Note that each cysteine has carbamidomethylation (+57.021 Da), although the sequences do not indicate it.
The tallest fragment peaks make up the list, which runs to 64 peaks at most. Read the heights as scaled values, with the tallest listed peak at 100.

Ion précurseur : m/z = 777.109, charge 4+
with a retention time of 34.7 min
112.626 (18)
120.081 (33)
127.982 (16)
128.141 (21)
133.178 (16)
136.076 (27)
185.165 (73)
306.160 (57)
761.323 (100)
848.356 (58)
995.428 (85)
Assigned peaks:
m/z 306.160: y2
m/z 761.323: y6
m/z 848.356: y7
m/z 995.428: y8
m/z 185.165: a2
m/z 120.081: imm(F)
m/z 136.076: imm(Y)
Interpretation: VIETLLMDTPSSYEAAM(+15.99)ELFSPDQDMR
Estimated probability: 0.30
Alternative assignments: VIETLLM(+15.99)DTPSSYEAAMELFSPDQDMR - 0.30; anything else - 0.40
Same sequence; the site is what is uncertain.
Neutral mass: 3104.407 Da

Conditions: The sample was prepared from Homo sapiens. enzyme=trypsin. Spectra were acquired on Q Exactive HF.